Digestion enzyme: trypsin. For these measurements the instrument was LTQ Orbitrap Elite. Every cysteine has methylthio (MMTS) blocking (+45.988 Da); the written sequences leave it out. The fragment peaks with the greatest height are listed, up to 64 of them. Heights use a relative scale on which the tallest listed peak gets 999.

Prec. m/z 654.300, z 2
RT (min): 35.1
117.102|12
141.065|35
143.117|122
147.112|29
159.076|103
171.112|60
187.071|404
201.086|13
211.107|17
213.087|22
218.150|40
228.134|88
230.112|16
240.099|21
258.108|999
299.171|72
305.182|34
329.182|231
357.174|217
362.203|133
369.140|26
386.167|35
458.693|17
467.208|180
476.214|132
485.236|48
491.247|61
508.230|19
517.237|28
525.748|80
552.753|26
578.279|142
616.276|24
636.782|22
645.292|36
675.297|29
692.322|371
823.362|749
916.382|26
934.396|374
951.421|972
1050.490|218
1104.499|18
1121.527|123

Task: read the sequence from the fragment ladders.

Neutral precursor mass: 1306.585 Da, from m/z 654.300 at charge 2+.

From the C-terminus, the y series, with water plus one proton (19.018) as its origin:
y1 147.112: +128.094 = K
y2 218.150: +71.038 = A
y3 305.182: +87.032 = S
y4 362.203: +57.021 = G
y5 491.247: +129.044 = E
y6 578.279: +87.032 = S
y7 692.322: +114.043 = N
y8 823.362: +131.040 = M
y9 951.421: +128.059 = Q
y10 1050.490: +99.069 = V
y11 1121.527: +71.037 = A
From the end of the y ladder to the whole peptide (MH+): 186.07 = maybe W, or A + D, or E + G; order not shown

Start at 1.007 (a proton) and follow the b series from the N-terminus:
b? 187.071: +186.064 = maybe W, or A + D, or E + G; order not shown
b? 258.108: +71.037 = A
b? 357.174: +99.066 = V
b? 485.236: +128.062 = Q
b? 616.276: +131.040 = M

Combined: [186.064 Da]AVQMNSEGSAK. These steps give only the mass of each gap.

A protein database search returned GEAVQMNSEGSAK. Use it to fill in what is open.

186.064 = GE (calculated 186.064)
Calculated mass 1306.582 Da; observed 1306.585 Da.

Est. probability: 0.99
Peak assignments: 147.11 y1 +K, 218.15 y2 +A, 305.18 y3 +S, 362.20 y4 +G, 491.25 y5 +E, 578.28 y6 +S, 692.32 y7 +N, 823.36 y8 +M, 951.42 y9 +Q, 476.21 y9++, 1050.49 y10 +V, 525.75 y10++, 1121.53 y11 +A, 187.07 b2 +GE, 258.11 b3 +A, 357.17 b4 +V, 485.24 b5 +Q, 616.28 b6 +M, 675.30 y7-NH3, 934.40 y9-NH3, 467.21 y9-H2O++, 517.24 y10-NH3++, 1104.50 y11-NH3, 552.75 y11-NH3++, 240.10 b3-H2O, 159.08 a2, 230.11 a3, 329.18 a4, 645.29 precursor-H2O++, 143.12 internal AV-CO, 171.11 internal AV, 201.09 internal EA, 228.13 internal VQ, 299.17 internal AVQ